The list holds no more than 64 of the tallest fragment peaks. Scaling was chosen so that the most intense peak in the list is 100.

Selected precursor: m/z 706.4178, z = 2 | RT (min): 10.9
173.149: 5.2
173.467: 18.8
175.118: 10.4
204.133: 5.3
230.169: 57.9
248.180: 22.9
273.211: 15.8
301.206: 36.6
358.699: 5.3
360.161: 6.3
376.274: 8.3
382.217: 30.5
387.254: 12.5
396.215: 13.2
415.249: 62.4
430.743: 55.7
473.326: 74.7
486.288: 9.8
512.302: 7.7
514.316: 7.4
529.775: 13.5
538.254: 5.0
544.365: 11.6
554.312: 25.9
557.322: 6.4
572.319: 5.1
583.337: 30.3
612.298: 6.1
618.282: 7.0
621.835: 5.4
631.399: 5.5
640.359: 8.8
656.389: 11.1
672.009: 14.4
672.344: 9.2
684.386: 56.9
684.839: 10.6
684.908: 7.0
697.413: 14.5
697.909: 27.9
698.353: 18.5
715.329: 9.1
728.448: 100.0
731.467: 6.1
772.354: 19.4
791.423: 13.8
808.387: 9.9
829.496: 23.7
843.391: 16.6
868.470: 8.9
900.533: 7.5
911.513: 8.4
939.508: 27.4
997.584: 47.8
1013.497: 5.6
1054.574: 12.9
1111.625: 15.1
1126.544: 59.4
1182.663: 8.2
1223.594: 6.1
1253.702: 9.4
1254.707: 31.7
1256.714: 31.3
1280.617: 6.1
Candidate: (tmt)-ANPATPSAPK(tmt) (0.99)
Mods: a TMT 6/10/11-plex tag on the N-terminus and a TMT 6/10/11-plex tag on K10; Error: -1.8 ppm; Bond coverage: 9 of 9; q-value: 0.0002; Protein match: Hyphal anastamosis-8 protein (CTHT_0054360, G0SBQ0); Species: Chaetomium thermophilum; Precursor neutral mass: 1410.821 Da; Residues the ladder does not order: none
Ions assigned: 230.169 -> intact tag, 273.211 -> a1, 301.206 -> b1, 376.274 -> y1, 387.254 -> a2, 415.249 -> b2, 473.326 -> y2, 512.302 -> b3, 544.365 -> y3, 583.337 -> b4, 631.399 -> y4, 656.389 -> a5, 684.386 -> b5, 697.413 -> prec-H2O^2, 697.909 -> prec-NH3^2, 728.448 -> y5, 829.496 -> y6, 868.470 -> b7, 900.533 -> y7, 911.513 -> a8, 939.508 -> b8, 997.584 -> y8, 1111.625 -> y9

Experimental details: Derived from Thermochaetoides thermophila. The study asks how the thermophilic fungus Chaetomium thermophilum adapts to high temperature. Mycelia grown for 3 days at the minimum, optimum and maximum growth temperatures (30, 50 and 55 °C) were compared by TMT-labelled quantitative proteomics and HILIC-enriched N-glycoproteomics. Sample conditions: strain: CGMCC 3.17990; material: mycelium; medium: CCM medium; time: 3 days growth; temperature: 30, 50 and 55 °C mixed in one TMT set; fraction: 10. Cleavage enzyme: trypsin. How were the spectra acquired? On Q Exactive Plus, using HCD.